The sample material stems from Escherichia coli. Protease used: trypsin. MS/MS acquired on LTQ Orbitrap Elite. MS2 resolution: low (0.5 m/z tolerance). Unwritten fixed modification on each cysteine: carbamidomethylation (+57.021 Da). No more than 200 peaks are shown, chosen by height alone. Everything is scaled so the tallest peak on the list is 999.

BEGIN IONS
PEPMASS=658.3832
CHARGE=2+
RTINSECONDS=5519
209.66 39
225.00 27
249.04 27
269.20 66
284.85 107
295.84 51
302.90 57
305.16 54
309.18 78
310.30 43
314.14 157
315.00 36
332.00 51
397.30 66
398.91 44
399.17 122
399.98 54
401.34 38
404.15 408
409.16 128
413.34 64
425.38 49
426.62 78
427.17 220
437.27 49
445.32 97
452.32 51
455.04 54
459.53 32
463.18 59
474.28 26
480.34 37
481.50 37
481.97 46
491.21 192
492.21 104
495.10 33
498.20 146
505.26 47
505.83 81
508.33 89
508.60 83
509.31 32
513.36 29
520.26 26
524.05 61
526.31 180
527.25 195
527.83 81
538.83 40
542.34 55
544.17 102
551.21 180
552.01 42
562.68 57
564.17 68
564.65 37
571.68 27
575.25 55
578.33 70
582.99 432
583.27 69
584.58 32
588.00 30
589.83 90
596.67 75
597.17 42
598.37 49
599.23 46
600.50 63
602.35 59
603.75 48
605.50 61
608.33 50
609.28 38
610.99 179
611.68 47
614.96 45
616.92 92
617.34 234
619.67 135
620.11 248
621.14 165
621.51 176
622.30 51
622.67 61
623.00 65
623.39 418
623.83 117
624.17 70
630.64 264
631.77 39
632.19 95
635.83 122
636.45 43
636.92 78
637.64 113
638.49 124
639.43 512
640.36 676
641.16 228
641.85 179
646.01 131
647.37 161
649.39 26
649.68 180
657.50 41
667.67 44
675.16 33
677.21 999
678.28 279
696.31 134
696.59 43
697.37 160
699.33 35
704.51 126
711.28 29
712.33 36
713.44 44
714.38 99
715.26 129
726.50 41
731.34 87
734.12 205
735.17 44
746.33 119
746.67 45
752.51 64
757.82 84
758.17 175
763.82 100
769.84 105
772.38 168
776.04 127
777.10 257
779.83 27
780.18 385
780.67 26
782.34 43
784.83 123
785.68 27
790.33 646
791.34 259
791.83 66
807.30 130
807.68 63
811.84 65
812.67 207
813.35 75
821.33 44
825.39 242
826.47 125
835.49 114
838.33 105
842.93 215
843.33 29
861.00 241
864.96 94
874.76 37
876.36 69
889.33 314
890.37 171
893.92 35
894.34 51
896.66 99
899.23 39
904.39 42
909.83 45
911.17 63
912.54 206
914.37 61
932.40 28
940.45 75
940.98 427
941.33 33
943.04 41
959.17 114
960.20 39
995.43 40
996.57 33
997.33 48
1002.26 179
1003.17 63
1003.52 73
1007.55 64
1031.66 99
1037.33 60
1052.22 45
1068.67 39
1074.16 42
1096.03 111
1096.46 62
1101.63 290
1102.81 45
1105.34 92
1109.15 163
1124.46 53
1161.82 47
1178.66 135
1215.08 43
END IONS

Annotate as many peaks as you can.
404.15 y3 +TQR
491.21 y4 +S
620.11 y5 +E
677.21 y6 +G
790.33 y7 +I
889.33 y8 +V
445.32 y8 2+
1101.63 y10 +VL
551.21 y10 2+
314.14 b3 +TLV
427.17 b4 +L
526.31 b5 +V
639.43 b6 +I
696.31 b7 +G
825.39 b8 +E
912.54 b9 +S
409.16 b4-H2O
508.33 b5-H2O
399.17 a4
678.28 y6 isotope
791.34 y7 isotope
826.47 b8 isotope
890.37 y8 isotope
1102.81 y10 isotope

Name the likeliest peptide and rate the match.
#1 TLVLVIGESTQR (firm, 99%)

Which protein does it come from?
Phosphoethanolamine transferase EptC (eptC, P0CB39), residues 238 to 249.

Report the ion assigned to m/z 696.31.
Peak at m/z 696.31, assigned b7: the first 7 residues (TLVLVIG), charge 1+.

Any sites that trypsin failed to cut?
None were missed.